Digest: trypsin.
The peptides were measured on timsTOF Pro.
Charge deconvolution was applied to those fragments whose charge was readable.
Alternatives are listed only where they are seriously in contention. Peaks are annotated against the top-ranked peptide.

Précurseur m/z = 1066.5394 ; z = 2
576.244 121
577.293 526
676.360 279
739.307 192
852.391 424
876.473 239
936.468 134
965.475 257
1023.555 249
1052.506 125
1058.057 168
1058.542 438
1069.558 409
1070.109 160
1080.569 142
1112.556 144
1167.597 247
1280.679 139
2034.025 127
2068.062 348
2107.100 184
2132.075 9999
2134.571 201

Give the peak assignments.
577.293: y5+
676.360: y6+
876.473: y8+
1023.555: y9+
1080.569: y10+
1167.597: y11+
1280.679: y12+
936.468: y19++
576.244: b7+
739.307: b8+
852.391: b9+
965.475: b10+
1052.506: b11+
2132.075: p+

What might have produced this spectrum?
{"LM(ox)SGGGGYLLSGFTVVSDSLR": "99%"}

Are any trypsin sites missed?
No site was missed.

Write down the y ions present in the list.
y5, y6, y8, y9, y10, y11, y12 and y19.

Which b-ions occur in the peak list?
b7, b8, b9, b10 and b11.

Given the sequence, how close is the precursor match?
Taking 1066.5383 as the calculated m/z, the error equals +1.1 ppm.